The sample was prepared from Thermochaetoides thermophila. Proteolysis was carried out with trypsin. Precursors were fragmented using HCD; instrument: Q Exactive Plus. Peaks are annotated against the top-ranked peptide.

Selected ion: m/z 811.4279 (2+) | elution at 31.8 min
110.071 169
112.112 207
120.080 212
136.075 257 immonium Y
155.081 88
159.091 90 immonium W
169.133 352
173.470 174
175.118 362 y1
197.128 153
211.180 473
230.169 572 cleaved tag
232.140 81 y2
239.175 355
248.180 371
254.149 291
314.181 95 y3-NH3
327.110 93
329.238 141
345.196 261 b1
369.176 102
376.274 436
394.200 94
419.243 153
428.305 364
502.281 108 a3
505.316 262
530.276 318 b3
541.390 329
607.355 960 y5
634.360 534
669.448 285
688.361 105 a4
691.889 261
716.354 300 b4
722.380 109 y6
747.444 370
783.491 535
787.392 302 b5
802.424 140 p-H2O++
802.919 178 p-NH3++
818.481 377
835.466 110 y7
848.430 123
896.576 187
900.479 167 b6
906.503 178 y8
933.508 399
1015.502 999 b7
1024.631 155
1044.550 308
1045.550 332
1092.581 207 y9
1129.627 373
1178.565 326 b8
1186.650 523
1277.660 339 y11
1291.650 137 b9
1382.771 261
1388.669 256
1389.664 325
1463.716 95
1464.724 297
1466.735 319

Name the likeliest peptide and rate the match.
[TMT6plex]-DGQWALDYIVGR
Confidence in the match: firm